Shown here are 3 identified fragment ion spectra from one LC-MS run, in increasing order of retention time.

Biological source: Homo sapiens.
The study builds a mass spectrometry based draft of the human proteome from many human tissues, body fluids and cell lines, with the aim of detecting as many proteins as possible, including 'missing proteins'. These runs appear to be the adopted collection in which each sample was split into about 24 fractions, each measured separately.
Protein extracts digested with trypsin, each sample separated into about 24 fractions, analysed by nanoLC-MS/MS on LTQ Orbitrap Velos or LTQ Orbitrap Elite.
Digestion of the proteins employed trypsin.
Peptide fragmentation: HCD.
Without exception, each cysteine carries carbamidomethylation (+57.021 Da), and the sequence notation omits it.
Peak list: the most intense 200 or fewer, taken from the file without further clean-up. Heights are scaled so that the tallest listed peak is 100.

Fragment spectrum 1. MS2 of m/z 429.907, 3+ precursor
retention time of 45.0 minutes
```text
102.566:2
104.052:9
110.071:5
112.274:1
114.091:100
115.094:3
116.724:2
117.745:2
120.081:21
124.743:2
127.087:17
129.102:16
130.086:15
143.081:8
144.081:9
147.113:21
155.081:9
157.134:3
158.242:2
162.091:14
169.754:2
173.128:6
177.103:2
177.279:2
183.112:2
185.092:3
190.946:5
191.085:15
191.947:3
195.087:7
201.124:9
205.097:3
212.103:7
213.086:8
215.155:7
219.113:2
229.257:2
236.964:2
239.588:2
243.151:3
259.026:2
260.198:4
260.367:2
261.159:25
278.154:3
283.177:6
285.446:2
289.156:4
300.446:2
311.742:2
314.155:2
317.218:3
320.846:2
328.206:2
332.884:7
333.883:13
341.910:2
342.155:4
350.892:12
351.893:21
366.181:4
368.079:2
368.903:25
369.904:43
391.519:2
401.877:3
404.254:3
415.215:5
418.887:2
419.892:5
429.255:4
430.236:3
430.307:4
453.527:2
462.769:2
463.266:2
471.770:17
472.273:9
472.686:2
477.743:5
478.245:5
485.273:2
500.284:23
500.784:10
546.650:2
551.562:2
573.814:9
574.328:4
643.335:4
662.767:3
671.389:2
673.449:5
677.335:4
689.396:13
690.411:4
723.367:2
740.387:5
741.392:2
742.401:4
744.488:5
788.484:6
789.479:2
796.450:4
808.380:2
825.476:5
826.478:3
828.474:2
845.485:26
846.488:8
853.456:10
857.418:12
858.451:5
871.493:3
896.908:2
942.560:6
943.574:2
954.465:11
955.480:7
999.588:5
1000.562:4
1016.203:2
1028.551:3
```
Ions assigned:
147.11 y1
260.20 y2
317.22 y3
404.25 y4
689.40 y6
845.49 y8
471.77 y9++
500.28 y10++
573.81 y11++
289.16 b2
129.10 y1-H2O
130.09 y1-NH3
671.39 y6-H2O
462.77 y9-H2O++
463.27 y9-NH3++
954.47 b9-NH3
477.74 b9-NH3++
114.09 a1
261.16 a2
212.10 GPG internal
120.08 imm. F
115.09 a1 isotope
472.27 y9++ isotope
478.25 b9-NH3++ isotope
500.78 y10++ isotope
846.49 y8 isotope
Leading candidate: [Acetyl]-VFGPGVERSGLK
Assignment confidence: 99%
Formula: C58H94N16O17
Theoretical neutral mass: 1286.6983 Da
Organism: Homo sapiens
Residues the ladder does not order: G5-V6, E7-R8

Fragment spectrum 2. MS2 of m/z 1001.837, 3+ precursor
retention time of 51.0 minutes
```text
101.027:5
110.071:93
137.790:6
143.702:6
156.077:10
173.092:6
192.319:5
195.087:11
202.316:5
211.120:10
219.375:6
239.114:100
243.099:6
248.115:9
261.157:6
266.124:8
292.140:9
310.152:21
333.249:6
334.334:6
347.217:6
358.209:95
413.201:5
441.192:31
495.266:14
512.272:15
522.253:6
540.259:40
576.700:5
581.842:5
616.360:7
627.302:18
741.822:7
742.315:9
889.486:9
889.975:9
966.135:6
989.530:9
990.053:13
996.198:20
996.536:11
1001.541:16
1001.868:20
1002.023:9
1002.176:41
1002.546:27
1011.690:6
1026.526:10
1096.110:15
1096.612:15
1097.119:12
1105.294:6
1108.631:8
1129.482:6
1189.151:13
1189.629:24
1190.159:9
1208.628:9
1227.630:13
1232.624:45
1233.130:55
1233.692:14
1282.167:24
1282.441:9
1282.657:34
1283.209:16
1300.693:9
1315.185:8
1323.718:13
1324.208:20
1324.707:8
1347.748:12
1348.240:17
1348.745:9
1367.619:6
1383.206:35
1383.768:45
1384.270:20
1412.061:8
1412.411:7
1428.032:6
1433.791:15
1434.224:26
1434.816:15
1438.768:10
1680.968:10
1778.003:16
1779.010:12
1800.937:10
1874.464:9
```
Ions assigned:
261.16 y2
358.21 y3
495.27 y4
989.53 y19++
1232.62 y24++
1282.17 y25++
1383.21 y27++
239.11 b2
310.15 b3
441.19 b4
540.26 b5
627.30 b6
292.14 b3-H2O
522.25 b5-H2O
211.12 a2
173.09 TA internal
110.07 imm. H
1233.13 y24++ isotope
1282.66 y25++ isotope
Leading candidate: HTAMVSWGGVSIPNSPFRVNVGAGSHPNK
Assignment confidence: 90%
Formula: C132H203N41O38S
Theoretical neutral mass: 3002.4933 Da
Organism: Homo sapiens
Residues the ladder does not order: H1-T2, W7-V10, S11-S25, N28-K29

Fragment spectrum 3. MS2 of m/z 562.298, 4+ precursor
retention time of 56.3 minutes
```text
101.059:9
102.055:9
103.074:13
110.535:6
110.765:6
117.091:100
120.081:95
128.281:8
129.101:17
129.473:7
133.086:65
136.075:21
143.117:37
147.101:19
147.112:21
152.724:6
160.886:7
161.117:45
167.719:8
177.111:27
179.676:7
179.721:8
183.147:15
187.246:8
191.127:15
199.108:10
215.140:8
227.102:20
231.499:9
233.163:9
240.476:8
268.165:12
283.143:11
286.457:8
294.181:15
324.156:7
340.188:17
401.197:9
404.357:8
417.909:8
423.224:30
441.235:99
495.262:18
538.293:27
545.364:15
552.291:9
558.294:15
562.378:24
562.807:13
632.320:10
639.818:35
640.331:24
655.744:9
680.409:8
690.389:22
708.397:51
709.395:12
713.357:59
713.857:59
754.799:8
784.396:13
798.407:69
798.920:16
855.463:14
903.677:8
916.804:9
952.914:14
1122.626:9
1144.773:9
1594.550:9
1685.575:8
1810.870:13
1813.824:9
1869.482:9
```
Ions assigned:
147.11 y1
294.18 y2
495.26 y4
632.32 y5
558.29 y9++
639.82 y10++
713.36 y11++
798.41 y13++
227.10 b2
340.19 b3
441.24 b4
538.29 b5
708.40 b7
129.10 y1-H2O
423.22 b4-H2O
690.39 b7-H2O
798.92 b14-H2O++
199.11 a2
215.14 LT internal
268.17 PLG internal
102.06 imm. E
120.08 imm. F
136.08 imm. Y
709.40 b7 isotope
713.86 y11++ isotope
Leading candidate: PELTPLGIFYNNRVHSNFK
Assignment confidence: 99%
Formula: C104H156N28O28
Theoretical neutral mass: 2245.1644 Da
Organism: Homo sapiens
Residues the ladder does not order: P1-E2, N11-V14, S16-N17